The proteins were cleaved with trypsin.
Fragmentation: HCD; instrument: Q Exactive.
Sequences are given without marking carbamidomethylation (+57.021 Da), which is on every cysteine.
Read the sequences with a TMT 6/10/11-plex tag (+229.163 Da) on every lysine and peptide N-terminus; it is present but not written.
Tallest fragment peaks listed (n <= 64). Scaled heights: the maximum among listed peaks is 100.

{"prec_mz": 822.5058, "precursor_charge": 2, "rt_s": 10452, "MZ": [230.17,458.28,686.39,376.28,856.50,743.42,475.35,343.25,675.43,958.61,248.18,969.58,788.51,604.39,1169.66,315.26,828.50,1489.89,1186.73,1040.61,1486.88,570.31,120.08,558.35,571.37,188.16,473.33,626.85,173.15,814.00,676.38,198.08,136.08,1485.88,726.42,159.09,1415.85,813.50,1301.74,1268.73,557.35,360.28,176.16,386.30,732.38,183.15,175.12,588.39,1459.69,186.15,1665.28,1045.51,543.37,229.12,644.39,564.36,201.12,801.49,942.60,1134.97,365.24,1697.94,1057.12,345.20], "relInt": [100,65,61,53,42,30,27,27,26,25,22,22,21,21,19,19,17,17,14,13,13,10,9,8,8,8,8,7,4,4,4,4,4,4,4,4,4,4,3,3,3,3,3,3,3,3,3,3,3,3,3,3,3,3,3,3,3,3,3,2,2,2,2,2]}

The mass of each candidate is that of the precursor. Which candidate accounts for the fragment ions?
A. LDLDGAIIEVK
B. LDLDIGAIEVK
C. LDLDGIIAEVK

The answer is C.

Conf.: confident
Peak assignments: 201.12 is internal-DL-CO, 229.12 is internal-DL, 230.17 is intact tag, 315.26 is a1, 343.25 is b1, 376.28 is y1, 458.28 is b2, 475.35 is y2, 543.37 is a3, 571.37 is b3, 604.39 is y3, 675.43 is y4, 686.39 is b4, 743.42 is b5, 788.51 is y5, 813.50 is p-H2O²⁺, 814.00 is p-H2O²⁺ 13C, 828.50 is a6, 856.50 is b6, 958.61 is y7, 969.58 is b7, 1040.61 is b8, 1169.66 is b9, 1186.73 is y9, 1268.73 is b10, 1301.74 is y10